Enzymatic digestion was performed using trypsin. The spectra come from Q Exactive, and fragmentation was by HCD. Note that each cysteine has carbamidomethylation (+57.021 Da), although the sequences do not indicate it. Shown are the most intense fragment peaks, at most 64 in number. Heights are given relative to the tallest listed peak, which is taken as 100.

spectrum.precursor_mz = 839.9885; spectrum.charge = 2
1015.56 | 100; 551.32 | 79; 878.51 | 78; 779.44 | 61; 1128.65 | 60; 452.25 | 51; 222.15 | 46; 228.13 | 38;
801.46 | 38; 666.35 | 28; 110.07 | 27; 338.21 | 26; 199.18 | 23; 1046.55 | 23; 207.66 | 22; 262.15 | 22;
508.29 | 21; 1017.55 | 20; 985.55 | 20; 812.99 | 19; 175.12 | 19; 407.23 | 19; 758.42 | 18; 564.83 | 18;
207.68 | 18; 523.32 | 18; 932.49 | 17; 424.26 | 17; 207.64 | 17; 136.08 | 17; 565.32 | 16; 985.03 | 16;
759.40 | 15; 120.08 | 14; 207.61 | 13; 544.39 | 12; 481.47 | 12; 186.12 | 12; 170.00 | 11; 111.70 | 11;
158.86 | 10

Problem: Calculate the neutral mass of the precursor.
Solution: 1677.962 Da [(m/z − 1.00728) × 2].

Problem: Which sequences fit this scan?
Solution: [Gln->pyro-Glu]-QLLNVLHVITLYNR
Certainty: 99%
Also possible: none close

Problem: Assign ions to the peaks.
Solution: 1015.56 = y8 | 551.32 = b5 | 878.51 = y7 | 779.44 = y6 | 1128.65 = y9 | 452.25 = b4 | 228.13 = internal LN | 801.46 = b7 | 666.35 = y5 | 110.07 = H immonium | 338.21 = b3 | 508.29 = y8^2 | 175.12 = y1 | 564.83 = y9^2 | 523.32 = a5 | 136.08 = Y immonium